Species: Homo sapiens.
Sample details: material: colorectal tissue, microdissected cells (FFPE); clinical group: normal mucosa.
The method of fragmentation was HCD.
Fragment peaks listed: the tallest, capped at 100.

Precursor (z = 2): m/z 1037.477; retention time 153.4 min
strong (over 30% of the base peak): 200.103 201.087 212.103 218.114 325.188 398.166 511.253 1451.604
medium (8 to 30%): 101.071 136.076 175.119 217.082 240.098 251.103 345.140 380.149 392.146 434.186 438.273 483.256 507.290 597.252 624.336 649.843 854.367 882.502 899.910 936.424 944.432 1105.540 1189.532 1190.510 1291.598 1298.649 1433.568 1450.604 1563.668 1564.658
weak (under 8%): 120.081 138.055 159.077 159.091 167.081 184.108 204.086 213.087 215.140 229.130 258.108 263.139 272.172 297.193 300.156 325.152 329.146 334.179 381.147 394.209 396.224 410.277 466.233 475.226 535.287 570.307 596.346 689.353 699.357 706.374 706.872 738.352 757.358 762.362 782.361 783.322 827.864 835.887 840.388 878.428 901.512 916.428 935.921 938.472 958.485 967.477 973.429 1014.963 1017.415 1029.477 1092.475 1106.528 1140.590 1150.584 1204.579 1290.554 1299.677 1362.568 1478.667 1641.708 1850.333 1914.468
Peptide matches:
1. DAPNLIC[+57.0215]TPHTAWYSEQA, high, 99%
Mods: carbamidomethylation on C7
Calculated mass: 2072.9262 Da
Matched intensity: 53%
Species: Homo sapiens
Neutral mass: 2072.939 Da
Residues the ladder does not order: D1-A2, P3-N4, H10-T11, S15-E16, Q17-A18
Annotation: 218.114 = y2; 434.186 = y4; 597.252 = y5; 783.322 = y6; 854.367 = y7; 1092.475 = y9; 1189.532 = y10; 1290.554 = y11; 1450.604 = y12; 1563.668 = y13; 782.361 = y13(2+); 944.432 = y16(2+); 398.166 = b4; 511.253 = b5; 624.336 = b6; 1291.598 = b12; 200.103 = y2-H2O; 201.087 = y2-NH3; 329.146 = y3-H2O; 1433.568 = y12-NH3; 935.921 = y16-NH3(2+); 380.149 = b4-H2O; 381.147 = b4-NH3; 159.077 = a2; 483.256 = a5; 325.188 = int. PNL; 345.140 = int. SEQ; 396.224 = int. APNL; 438.273 = int. PNLI; 101.071 = imm. Q; 136.076 = imm. Y; 159.091 = imm. W; 936.424 = y16-NH3(2+) isotope; 1451.604 = y12 isotope